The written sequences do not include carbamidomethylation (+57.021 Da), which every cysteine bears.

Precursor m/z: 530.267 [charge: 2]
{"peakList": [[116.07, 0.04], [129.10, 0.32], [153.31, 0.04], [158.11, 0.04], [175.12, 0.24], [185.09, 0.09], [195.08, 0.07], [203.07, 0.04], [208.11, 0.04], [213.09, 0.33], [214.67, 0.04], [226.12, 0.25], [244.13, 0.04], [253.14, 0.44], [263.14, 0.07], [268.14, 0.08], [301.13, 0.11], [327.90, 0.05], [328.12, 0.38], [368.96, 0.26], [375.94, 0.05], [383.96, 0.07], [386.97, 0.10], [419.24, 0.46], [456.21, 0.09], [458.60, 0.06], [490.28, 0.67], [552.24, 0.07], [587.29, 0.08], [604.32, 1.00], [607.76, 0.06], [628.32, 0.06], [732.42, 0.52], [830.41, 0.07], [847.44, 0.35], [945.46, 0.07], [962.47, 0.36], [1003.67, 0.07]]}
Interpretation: PDDKNAPFR
Chance of being right: 0.99
Modifications: none
Theoretical neutral mass: 1058.5145 Da
From protein: WD repeat-containing protein 44 (WDR44, Q5JSH3)
Order taken from the database: P7-F8
Peaks accounted for:
  175.12 y1+
  419.24 y3+
  490.28 y4+
  604.32 y5+
  732.42 y6+
  847.44 y7+
  962.47 y8+
  213.09 b2+
  328.12 b3+
  456.21 b4+
  587.29 y5-NH3+
  830.41 y7-NH3+
  195.08 b2-H2O+
  185.09 a2+
  244.13 int DK

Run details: Sample from Homo sapiens. The peptide ions were fragmented by HCD.